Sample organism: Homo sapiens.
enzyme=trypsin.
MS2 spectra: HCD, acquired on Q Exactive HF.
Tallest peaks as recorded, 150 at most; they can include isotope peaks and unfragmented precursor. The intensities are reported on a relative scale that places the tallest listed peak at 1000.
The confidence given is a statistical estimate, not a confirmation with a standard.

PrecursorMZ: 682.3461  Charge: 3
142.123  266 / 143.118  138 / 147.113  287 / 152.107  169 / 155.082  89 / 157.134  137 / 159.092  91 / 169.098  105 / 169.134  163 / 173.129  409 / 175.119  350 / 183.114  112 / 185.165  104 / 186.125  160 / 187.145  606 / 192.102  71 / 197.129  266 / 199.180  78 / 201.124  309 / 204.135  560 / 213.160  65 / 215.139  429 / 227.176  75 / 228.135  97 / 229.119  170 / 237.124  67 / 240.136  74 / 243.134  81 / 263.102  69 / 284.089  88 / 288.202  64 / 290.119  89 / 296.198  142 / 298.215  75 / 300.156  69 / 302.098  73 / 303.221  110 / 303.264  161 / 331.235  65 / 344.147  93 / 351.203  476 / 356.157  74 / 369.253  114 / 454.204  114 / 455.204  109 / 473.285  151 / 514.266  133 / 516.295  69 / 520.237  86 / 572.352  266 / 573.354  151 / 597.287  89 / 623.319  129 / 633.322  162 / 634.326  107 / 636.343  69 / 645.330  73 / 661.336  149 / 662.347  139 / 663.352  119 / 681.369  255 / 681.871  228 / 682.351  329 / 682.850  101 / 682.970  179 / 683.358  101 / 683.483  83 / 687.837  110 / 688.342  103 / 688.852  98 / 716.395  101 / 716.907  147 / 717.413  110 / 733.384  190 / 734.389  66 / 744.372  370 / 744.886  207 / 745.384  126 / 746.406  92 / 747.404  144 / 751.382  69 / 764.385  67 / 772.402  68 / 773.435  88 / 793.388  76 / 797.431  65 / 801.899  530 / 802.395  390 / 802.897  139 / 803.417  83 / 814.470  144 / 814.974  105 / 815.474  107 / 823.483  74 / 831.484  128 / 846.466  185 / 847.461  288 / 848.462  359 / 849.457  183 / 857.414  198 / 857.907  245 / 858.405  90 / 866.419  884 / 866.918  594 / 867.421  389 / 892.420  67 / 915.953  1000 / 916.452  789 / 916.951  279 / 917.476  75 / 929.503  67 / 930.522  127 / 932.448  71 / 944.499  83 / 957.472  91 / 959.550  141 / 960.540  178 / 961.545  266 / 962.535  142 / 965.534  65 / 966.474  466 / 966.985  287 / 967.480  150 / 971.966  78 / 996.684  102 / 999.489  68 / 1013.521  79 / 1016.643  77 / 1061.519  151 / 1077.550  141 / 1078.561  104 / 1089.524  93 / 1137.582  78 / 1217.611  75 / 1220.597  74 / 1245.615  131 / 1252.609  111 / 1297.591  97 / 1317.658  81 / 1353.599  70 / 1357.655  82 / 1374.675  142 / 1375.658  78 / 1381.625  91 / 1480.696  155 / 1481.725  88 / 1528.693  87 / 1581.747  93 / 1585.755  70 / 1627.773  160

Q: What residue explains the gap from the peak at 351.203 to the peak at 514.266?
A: Observed difference: 163.063. Matching residue: tyrosine (Y). Residue mass: 163.063.

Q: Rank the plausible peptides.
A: LTVEDLEK[Propionyl]ERDFYFGK - 90%

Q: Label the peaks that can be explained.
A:
ion	m/z
y1	147.113
TV-CO internal	173.129
TV-H2O internal	183.114
y2-H2O	186.125
a2	187.145
b2-H2O	197.129
TV internal	201.124
y2	204.135
b2	215.139
VE internal	229.119
LE internal	243.134
DF internal	263.102
b3-H2O	296.198
VED internal	344.147
y3	351.203
y4	514.266
y9^2	623.319
y5	661.336
parent^3	682.351
y10^2	687.837
y10^2 isotope	688.342
y12-NH3^2	793.388
y12^2	801.899
y12^2 isotope	802.395
y12^2 2nd isotope	802.897
y13-H2O^2	857.414
y13-NH3^2	857.907
y13-NH3^2 isotope	858.405
y13^2	866.419
y13^2 isotope	866.918
y13^2 2nd isotope	867.421
y14^2	915.953
y14^2 isotope	916.452
y14^2 2nd isotope	916.951
y15-H2O^2	957.472
y15^2	966.474
y8	1061.519
y10-NH3	1357.655
y10	1374.675
y12-NH3	1585.755